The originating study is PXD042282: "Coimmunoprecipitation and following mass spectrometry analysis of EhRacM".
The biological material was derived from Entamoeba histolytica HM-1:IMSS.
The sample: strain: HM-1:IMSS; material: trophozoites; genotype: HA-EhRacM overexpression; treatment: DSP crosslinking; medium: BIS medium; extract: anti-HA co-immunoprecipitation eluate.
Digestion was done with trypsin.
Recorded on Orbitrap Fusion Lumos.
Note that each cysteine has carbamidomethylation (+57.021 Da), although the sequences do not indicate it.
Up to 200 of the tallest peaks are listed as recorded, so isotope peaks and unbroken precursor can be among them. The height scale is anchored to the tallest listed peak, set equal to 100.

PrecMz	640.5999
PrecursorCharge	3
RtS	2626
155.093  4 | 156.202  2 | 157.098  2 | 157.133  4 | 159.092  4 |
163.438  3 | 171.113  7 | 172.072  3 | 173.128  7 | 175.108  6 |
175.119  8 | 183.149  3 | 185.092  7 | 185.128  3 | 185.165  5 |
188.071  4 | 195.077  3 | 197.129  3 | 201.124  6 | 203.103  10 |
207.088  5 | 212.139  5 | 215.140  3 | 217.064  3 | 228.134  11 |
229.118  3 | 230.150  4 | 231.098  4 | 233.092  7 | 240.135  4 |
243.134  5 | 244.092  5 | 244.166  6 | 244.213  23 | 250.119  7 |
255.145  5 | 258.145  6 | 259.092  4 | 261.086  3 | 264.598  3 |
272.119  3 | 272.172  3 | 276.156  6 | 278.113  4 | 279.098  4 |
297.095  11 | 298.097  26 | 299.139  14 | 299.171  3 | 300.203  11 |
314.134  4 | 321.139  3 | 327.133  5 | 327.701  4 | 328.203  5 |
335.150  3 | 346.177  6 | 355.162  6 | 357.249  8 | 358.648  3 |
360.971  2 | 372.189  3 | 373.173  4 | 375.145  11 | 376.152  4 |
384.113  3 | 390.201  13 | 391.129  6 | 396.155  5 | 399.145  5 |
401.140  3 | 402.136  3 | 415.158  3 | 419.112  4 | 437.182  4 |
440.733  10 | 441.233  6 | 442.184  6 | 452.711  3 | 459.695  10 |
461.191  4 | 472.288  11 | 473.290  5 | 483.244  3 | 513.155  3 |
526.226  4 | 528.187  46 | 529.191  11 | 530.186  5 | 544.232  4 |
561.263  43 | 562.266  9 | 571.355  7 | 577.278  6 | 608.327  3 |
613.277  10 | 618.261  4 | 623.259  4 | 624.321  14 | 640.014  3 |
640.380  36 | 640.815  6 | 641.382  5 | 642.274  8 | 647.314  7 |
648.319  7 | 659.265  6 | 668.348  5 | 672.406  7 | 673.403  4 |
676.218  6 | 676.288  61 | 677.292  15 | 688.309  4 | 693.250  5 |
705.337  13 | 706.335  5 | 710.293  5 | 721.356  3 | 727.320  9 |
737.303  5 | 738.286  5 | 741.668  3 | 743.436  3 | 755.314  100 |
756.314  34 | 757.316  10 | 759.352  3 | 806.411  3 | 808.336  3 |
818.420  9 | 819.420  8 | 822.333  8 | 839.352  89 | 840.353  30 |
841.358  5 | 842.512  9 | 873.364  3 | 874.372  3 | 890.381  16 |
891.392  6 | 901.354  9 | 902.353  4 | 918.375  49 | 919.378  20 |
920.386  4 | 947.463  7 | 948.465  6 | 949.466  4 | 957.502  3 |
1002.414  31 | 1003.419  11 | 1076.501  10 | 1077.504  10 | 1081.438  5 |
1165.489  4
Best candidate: HCTELNYYYDGNNEK (near certain)
Modifications: only the fixed ones
Formula: C82H114N22O30S
Monoisotopic mass: 1918.7792 Da
Precursor error: -0.7 ppm
Matched intensity: 59%
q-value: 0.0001
From protein: Lysine--tRNA ligase (EHI_047810, C4M7X2)
Taxon: Entamoeba histolytica
Order not shown by the fragments: H1-C2, G11-N12, E14-K15
Marked peaks:
755.31 → b6
839.35 → y7
676.29 → y6
918.38 → b7
528.19 → b4
561.26 → y5
756.31 → b6 13C
1002.41 → y8
840.35 → y7 13C
298.10 → b2
919.38 → b7 13C
890.38 → a7
677.29 → y6 13C
299.14 → internal-YY-CO
390.20 → y3
1003.42 → y8 13C
228.13 → internal-LN
529.19 → b4 13C
459.70 → b7 2+
203.10 → internal-TE-CO
757.32 → b6 13C2
901.35 → b7-NH3
727.32 → a6
562.27 → y5 13C
822.33 → y7-NH3
250.12 → internal-NY-CO
659.27 → y6-NH3
391.13 → internal-CTE
891.39 → a7 13C
258.15 → y2-H2O
276.16 → y2
737.30 → b6-H2O
244.09 → internal-NE
1081.44 → b8
841.36 → y7 13C2
399.15 → b3
243.13 → internal-EL
738.29 → b6-NH3
327.13 → internal-YY
278.11 → internal-NY
623.26 → b5-H2O
231.10 → internal-TE
373.17 → y3-NH3
920.39 → b7 13C2
1165.49 → y9
544.23 → y5-NH3
902.35 → b7-NH3 13C
279.10 → internal-YD
264.60 → b4 2+
415.16 → internal-GNNE
321.14 → b5 2+
372.19 → y3-H2O
401.14 → internal-DGNN
215.14 → internal-EL-CO
172.07 → internal-GN